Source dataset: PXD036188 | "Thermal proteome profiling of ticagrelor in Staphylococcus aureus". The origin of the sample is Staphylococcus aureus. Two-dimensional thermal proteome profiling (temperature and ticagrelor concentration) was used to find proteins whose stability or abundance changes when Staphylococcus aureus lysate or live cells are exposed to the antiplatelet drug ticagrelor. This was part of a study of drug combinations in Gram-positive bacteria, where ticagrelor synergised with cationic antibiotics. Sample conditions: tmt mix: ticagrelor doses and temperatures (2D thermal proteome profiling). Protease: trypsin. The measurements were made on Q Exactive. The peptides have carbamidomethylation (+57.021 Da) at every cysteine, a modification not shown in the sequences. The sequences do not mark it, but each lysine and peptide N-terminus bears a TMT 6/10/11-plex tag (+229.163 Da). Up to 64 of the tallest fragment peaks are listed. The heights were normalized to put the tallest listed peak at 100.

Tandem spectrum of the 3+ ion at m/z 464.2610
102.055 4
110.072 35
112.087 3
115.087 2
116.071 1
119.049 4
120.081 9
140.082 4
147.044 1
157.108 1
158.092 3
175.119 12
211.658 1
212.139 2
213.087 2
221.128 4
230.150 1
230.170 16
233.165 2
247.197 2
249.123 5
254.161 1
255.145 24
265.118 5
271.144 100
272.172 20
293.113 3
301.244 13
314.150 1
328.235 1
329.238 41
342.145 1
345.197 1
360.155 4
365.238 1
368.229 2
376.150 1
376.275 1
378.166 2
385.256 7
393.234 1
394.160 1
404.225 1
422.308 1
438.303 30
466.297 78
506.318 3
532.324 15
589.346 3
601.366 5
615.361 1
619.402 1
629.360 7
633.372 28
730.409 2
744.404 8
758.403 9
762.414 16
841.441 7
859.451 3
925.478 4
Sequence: VHYETFIPR
Conf.: secure
Modifications: only the fixed ones
Chemical formula: C63[13C]4H100N15[15N]O16
Calculated mass: 1389.7608 Da
Bonds covered: 8 of 8
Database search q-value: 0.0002
Neutral mass: 1389.761 Da
Marked peaks:
102.055 4 imm. E
110.072 35 imm. H
112.087 3 imm. R-NH3
115.087 2 none
116.071 1 none
119.049 4 none
120.081 9 imm. F
140.082 4 none
147.044 1 none
157.108 1 y1-H2O
158.092 3 y1-NH3
175.119 12 y1
211.658 1 none
212.139 2 none
213.087 2 none
221.128 4 int. TF-CO
230.150 1 none
230.170 16 intact tag
233.165 2 none
247.197 2 none
249.123 5 int. TF
254.161 1 y2-H2O
255.145 24 y2-NH3
265.118 5 int. YE-CO
271.144 100 none
272.172 20 y2
293.113 3 int. YE
301.244 13 a1
314.150 1 none
328.235 1 none
329.238 41 b1
342.145 1 none
345.197 1 none
360.155 4 int. ETF-H2O
365.238 1 none
368.229 2 y3-NH3
376.150 1 int. YET-H2O
376.275 1 none
378.166 2 int. ETF
385.256 7 y3
393.234 1 none
394.160 1 int. YET
404.225 1 none
422.308 1 none
438.303 30 a2
466.297 78 b2
506.318 3 none
532.324 15 y4
589.346 3 none
601.366 5 a3
615.361 1 y5-H2O
619.402 1 none
629.360 7 b3
633.372 28 y5
730.409 2 a4
744.404 8 y6-H2O
758.403 9 b4
762.414 16 y6
841.441 7 b5-H2O
859.451 3 b5
925.478 4 y7